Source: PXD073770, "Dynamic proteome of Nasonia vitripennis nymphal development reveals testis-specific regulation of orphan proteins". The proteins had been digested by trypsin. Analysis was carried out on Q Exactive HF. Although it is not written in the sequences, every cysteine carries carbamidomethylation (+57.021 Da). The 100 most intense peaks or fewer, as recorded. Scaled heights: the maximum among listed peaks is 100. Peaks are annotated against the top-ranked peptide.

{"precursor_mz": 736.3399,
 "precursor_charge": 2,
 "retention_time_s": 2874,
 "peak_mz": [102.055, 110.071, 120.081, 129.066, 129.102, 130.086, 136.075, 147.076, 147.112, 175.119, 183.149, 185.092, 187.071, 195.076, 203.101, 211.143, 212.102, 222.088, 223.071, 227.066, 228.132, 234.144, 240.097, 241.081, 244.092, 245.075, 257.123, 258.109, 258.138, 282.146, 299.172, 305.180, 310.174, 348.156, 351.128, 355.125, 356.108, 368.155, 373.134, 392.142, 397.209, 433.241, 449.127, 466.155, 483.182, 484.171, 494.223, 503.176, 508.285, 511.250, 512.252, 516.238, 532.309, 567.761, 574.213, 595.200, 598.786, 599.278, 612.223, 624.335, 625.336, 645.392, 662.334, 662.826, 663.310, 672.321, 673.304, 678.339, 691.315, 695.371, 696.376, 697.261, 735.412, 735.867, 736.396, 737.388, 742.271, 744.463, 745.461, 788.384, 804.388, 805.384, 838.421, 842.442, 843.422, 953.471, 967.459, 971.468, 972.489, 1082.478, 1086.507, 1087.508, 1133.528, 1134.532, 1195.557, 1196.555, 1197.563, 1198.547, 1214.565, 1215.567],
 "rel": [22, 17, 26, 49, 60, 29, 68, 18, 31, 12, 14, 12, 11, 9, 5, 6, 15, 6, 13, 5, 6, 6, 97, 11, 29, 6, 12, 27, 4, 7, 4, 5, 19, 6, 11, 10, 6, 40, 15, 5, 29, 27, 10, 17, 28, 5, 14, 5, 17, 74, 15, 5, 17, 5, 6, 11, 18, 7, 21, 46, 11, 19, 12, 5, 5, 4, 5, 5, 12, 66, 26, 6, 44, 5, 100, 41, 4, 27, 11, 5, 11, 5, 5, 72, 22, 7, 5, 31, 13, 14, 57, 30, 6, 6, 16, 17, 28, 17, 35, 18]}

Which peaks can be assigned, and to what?
240.097 -> b2-18 | 511.250 -> y4 | 842.442 -> y7 | 136.075 -> immonium Y | 695.371 -> y6 | 129.102 -> y1-18 | 1086.507 -> y9 | 624.335 -> y5 | 368.155 -> b3-18 | 1214.565 -> y10 | 147.112 -> y1 | 1087.508 -> y9 13C | 130.086 -> y1-17 | 244.092 -> int(QD) | 397.209 -> y3 | 483.182 -> b4-18 | 258.109 -> b2 | 696.376 -> y6 13C | 120.081 -> immonium F | 102.055 -> a1 | 612.223 -> b5-18 | 310.174 -> y2 | 598.786 -> y10-18^2 | 1215.567 -> y10 13C | 1196.555 -> y10-18 | 512.252 -> y4 13C | 373.134 -> int(QDE) | 494.223 -> y4-17 | 257.123 -> int(QQ) | 241.081 -> b2-17 | 625.336 -> y5 13C | 355.125 -> int(QDE-18) | 953.471 -> y8-18 | 599.278 -> y10-17^2 | 245.075 -> int(DE) | 228.132 -> int(IN) | 348.156 -> int(EFA) | 227.066 -> int(DE-18) | 392.142 -> int(DEF) | 663.310 -> y11-17^2 | 484.171 -> b4-17 | 678.339 -> y6-17 | 299.172 -> int(AIN)

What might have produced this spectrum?
EQQDEFAINSYK
Certainty: confident

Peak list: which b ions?
b2.

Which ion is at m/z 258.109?
At m/z 258.109 the ion is b2, which denotes the first 2 residues (EQ), charge 1+.

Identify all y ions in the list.
y1, y2, y3, y4, y5, y6, y7, y9 and y10.

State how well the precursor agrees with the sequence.
The computed m/z is 736.3386; the error is therefore +1.7 ppm.